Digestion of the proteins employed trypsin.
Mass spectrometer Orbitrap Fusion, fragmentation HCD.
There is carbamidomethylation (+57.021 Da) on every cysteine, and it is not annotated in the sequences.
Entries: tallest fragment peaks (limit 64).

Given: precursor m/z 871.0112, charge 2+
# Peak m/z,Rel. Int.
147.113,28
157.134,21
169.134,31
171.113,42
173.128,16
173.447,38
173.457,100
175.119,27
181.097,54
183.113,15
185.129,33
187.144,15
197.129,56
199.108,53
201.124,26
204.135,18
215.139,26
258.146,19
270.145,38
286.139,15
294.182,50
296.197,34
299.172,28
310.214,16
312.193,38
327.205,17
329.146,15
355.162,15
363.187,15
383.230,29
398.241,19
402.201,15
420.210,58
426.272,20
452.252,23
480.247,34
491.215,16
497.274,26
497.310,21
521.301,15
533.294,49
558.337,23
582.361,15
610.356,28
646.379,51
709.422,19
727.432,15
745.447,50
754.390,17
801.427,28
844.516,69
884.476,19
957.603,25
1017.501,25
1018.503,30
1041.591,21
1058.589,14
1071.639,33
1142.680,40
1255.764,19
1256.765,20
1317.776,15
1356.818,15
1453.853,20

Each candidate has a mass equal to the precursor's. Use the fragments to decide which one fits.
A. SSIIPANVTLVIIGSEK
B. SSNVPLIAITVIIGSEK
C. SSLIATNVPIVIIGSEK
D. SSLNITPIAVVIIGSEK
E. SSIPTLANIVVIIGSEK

Candidate E. Match counts for b and y ions: 8 for A, 7 for B, 8 for C, 10 for D and 14 for E.

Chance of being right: 0.99
Labelled peaks:
  844.516 y8
  420.210 y4
  646.379 y6
  294.182 internal IPT-H2O
  745.447 y7
  533.294 y5
  1142.680 y11
  270.145 b3-H2O
  312.193 internal IPT
  1071.639 y10
  383.230 internal PTLA
  610.356 internal PTLANI
  147.113 y1
  299.172 internal LAN
  497.274 internal PTLAN
  957.603 y9
  1256.765 y12 isotope
  1453.853 y14
  426.272 internal NIVV
  258.146 y2-H2O
  398.241 internal ANIV
  1255.764 y12
  327.205 internal NIV
  363.187 y3
  402.201 y4-H2O
  1356.818 y13
  727.432 y14++